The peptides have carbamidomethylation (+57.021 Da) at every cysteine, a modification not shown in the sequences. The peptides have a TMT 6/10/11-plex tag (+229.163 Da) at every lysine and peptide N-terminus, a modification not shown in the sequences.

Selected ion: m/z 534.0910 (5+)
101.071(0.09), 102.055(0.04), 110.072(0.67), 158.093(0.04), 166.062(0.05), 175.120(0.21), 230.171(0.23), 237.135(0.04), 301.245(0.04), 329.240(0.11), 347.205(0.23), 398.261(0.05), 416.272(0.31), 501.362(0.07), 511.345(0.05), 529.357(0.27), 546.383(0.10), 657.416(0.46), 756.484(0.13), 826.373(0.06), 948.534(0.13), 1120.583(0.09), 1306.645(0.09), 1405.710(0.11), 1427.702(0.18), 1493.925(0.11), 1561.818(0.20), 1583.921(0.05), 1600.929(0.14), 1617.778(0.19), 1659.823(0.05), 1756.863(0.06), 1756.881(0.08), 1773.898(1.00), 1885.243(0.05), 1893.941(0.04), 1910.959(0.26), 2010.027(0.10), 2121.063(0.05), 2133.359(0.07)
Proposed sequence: VSLQVHPDRVGEGDKEDATR 99%
Formula: C107[13C]8H190N32[15N]2O38
Monoisotopic mass: 2665.4189 Da
Precursor mass error: -0.1 ppm
Explained intensity: 83%
Bond coverage: 13 of 19
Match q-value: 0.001
Source protein: DnaJ homolog subfamily C member 9 (DNAJC9, Q8WXX5)
Annotation: [(1773.898, "y(14)"), (110.072, "H immonium"), (657.416, "b(4)"), (416.272, "b(2)"), (529.357, "b(3)"), (1910.959, "y(15)"), (230.171, "cleaved tag"), (347.205, "y(3)"), (175.120, "y(1)"), (1561.818, "y(12)"), (756.484, "b(5)"), (948.534, "y(6)"), (1405.710, "y(11)"), (329.240, "b(1)"), (2010.027, "y(16)"), (101.071, "Q immonium"), (1306.645, "y(10)"), (1120.583, "y(8)"), (501.362, "a(3)"), (1756.863, "y(14)-NH3"), (398.261, "b(2)-H2O"), (2121.063, "y(17)-NH3"), (511.345, "b(3)-H2O"), (1659.823, "y(13)-NH3"), (158.093, "y(1)-NH3"), (301.245, "a(1)"), (1893.941, "y(15)-NH3"), (237.135, "internal VH"), (102.055, "E immonium")]

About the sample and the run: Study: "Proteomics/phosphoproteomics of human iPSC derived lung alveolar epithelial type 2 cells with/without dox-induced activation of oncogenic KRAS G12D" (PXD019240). Sample organism: Homo sapiens. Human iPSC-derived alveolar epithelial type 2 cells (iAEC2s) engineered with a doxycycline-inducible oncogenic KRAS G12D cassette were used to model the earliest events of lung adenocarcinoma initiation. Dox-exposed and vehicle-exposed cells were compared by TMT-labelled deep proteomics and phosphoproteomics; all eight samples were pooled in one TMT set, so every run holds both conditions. Conditions of this sample: strain: iPSC line with NKX2-1 GFP and SFTPC tdTomato reporters; material: iPSC-derived alveolar epithelial type 2 cells; genotype: doxycycline-inducible KRAS G12D in AAVS1; extract: whole proteome; tmt mix: doxycycline vs vehicle. Proteins were cut into peptides with trypsin. Instrument | Q Exactive HF-X. Fragment m/z values are singly charged equivalents where a charge could be assigned, and as recorded otherwise.